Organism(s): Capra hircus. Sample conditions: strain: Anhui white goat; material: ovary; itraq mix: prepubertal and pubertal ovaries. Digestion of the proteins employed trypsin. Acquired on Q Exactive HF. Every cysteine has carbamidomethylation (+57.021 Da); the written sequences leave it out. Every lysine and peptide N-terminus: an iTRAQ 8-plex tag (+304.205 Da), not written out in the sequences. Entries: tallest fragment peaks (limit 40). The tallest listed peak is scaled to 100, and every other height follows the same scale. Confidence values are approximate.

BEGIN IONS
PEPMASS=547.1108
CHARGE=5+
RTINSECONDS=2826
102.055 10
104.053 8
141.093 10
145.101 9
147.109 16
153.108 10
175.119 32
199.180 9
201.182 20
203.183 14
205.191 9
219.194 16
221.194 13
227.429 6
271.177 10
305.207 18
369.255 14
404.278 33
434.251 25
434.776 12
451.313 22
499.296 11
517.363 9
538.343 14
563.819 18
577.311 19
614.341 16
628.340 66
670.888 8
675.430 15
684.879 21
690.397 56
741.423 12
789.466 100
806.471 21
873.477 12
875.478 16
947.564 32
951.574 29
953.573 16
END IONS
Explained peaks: 102.055 imm E, 104.053 imm M, 305.207 tag ion, 369.255 b1 2+, 434.776 b2 2+, 451.313 y1, 499.296 b3 2+, 538.343 y2, 563.819 b4 2+, 628.340 b5 2+, 684.879 b6 2+, 741.423 b7 2+
Sequence: KMEEEILLLEDQNSK (high)
Calculated mass: 2730.5242 Da
Error: -2.4 ppm
Explained intensity: 28%
Bond coverage: 9 of 14
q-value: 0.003
Precursor neutral mass: 2730.518 Da
Order not shown by the fragments: L8-N13